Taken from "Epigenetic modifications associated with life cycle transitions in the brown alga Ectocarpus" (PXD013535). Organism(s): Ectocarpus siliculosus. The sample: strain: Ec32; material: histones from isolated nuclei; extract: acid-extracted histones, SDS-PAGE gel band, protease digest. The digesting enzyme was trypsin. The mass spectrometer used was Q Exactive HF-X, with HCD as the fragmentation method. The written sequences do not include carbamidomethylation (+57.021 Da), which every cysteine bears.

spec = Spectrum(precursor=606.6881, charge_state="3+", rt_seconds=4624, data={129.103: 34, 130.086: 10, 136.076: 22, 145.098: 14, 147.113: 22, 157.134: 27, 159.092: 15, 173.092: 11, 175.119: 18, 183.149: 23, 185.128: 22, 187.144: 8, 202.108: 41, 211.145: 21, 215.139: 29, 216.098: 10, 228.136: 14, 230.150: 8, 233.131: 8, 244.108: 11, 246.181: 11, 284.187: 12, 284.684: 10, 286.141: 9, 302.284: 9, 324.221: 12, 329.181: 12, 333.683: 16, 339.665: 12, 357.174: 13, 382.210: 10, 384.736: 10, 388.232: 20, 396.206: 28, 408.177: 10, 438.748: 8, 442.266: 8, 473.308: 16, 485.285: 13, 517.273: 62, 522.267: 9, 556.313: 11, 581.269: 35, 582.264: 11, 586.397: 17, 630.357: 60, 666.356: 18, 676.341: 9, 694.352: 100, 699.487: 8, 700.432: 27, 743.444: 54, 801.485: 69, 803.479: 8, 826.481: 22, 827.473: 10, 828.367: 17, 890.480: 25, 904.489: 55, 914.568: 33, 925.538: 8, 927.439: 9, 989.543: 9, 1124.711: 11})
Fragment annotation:
- y1-H2O, 129.103
- y1-NH3, 130.086
- a2, 145.098
- y1, 147.113
- b2, 173.092
- y2, 246.181
- AVD internal, 286.141
- LTN internal, 329.181
- b8(2+), 396.206
- LLTN internal, 442.266
- y4, 473.308
- b6, 581.269
- y5, 586.397
- a7, 666.356
- b7-H2O, 676.341
- b7, 694.352
- y6, 700.432
- y7, 801.485
- b16-H2O(2+), 827.473
- b9, 904.489
- y8, 914.568
- y10, 1124.711
Shortlist:
1) TAVDHGIPLLTNLNLVK, secure, 99%
PTMs: none; Elemental formula: C82H140N22O24; Cleavages seen: 11 of 16; From protein: Carbamoyl phosphate synthase arginine-specific large chain (CPS, D8LQL4); Species: Ectocarpus siliculosus; Neutral mass: 1817.042 Da
Looks chimeric with: IADGLGDGEVM[+15.9949]LLENVR (3+), giving y1 175.119, b2 185.128, b4 357.174, y3 388.232, y4 517.273, y5 630.357, y6 743.444, y7 890.480, b10 927.439, y8 989.543